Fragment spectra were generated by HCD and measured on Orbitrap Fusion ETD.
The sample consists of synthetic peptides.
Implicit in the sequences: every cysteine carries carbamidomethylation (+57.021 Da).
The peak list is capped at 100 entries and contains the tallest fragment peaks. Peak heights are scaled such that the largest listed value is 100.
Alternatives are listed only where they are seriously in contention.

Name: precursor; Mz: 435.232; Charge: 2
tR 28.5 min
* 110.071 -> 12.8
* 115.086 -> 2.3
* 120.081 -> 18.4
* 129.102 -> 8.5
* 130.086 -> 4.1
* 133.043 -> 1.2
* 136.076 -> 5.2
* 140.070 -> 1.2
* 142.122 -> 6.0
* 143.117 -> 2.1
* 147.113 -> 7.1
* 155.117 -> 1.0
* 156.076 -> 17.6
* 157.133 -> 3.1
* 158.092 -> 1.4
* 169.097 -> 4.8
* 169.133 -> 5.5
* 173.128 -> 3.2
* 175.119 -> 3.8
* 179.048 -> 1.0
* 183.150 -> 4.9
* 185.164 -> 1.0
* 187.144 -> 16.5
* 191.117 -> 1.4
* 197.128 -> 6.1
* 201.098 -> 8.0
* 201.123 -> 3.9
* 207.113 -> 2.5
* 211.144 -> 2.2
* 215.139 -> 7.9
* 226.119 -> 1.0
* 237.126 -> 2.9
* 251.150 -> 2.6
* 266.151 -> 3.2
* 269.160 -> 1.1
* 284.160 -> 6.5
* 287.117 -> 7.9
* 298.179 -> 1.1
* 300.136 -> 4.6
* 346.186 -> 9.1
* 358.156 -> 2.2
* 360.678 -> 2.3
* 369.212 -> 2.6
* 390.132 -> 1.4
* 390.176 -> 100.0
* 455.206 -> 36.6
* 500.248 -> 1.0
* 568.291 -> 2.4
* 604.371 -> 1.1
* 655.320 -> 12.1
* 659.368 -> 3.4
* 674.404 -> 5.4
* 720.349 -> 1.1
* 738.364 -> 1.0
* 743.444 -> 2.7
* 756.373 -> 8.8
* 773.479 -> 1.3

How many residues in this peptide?
It has 8 residues.

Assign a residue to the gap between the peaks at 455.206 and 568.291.
Gap 113.085: leucine or isoleucine (L/I), residue mass 113.084.

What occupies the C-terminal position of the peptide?
Histidine, H.

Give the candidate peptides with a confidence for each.
ITSLPAMH, almost certain, 99%

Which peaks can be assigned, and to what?
156.076 is y1, 287.117 is y2, 358.156 is y3, 455.206 is y4, 568.291 is y5, 655.320 is y6, 756.373 is y7, 215.139 is b2, 738.364 is y7-H2O, 197.128 is b2-H2O, 284.160 is b3-H2O, 187.144 is a2, 298.179 is internal SLP, 300.136 is internal PAM, 369.212 is internal SLPA, 110.071 is immonium H

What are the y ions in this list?
y1, y2, y3, y4, y5, y6 and y7.

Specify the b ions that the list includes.
b2.